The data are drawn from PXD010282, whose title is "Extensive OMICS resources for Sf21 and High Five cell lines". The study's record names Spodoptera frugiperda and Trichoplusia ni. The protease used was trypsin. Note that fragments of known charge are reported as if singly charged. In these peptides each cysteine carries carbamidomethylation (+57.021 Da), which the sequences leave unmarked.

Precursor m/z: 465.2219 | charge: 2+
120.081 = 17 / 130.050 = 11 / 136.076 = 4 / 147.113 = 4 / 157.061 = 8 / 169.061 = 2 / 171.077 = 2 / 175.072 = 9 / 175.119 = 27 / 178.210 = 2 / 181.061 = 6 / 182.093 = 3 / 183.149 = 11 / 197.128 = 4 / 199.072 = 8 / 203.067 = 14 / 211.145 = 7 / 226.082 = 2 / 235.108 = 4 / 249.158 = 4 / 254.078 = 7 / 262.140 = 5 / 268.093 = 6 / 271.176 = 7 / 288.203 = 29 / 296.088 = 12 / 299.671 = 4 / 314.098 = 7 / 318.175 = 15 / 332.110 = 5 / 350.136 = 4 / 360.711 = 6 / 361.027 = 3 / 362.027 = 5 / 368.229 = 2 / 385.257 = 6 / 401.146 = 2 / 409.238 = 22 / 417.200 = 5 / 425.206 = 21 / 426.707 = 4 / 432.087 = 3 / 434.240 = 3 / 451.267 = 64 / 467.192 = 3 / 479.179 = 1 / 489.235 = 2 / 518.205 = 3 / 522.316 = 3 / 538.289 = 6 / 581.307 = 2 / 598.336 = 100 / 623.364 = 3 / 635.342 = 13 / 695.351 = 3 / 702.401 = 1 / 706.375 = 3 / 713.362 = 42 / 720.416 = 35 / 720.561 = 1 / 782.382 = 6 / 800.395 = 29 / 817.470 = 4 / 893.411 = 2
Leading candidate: [Acetyl]-SSDFYIR
Posterior probability: 99%
Formula: C42H60N10O14
Calculated mass: 928.4290 Da
Bond coverage: 6 of 6
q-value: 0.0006
Neutral mass: 928.429 Da
Order not fixed by the main ion series: none
Fragment assignments:
  120.08 F immonium
  130.05 b1
  136.08 Y immonium
  175.07 int SD-CO
  175.12 y1
  199.07 b2-H2O
  203.07 int SD
  271.18 y2-NH3
  288.20 y2
  299.67 y4 2+
  314.10 b3-H2O
  332.11 b3
  350.14 int SDF
  434.24 y3-NH3
  451.27 y3
  479.18 b4
  581.31 y4-NH3
  598.34 y4
  695.35 y5-H2O
  713.36 y5
  782.38 y6-H2O
  800.40 y6